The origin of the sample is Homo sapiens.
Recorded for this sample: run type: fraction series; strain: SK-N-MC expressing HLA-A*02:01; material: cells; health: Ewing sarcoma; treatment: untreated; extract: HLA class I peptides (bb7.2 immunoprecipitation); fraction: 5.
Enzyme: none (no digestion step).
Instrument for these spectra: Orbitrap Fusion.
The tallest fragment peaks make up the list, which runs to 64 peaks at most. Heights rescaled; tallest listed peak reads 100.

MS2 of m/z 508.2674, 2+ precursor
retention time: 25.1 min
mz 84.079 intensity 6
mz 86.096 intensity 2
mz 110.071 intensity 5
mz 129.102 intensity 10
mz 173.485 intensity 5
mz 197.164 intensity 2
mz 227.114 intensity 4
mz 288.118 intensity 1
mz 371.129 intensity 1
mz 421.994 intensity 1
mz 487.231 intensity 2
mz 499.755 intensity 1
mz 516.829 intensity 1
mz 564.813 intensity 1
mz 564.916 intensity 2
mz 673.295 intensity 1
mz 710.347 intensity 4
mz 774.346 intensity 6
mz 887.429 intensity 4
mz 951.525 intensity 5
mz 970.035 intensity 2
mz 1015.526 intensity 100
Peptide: KITGEIM(ox)HA (0.99)
PTMs: oxidation on M7
Precursor mass error: +3.4 ppm
Intensity explained: 81%
From protein: PDZ and LIM domain protein 7 (PDLIM7, Q9NR12)
Species: Homo sapiens
Neutral mass: 1014.520 Da
Order not shown by the fragments: G4-E5, I6-M7, H8-A9
Fragment ions: {"227.114": "y(2)+", "487.231": "y(4)+", "673.295": "y(6)+", "774.346": "y(7)+", "887.429": "y(8)+", "710.347": "y(7)-CH4SO+", "499.755": "precursor-NH3++", "1015.526": "precursor+", "84.079": "imm K-NH3", "86.096": "imm L/I", "110.071": "imm H"}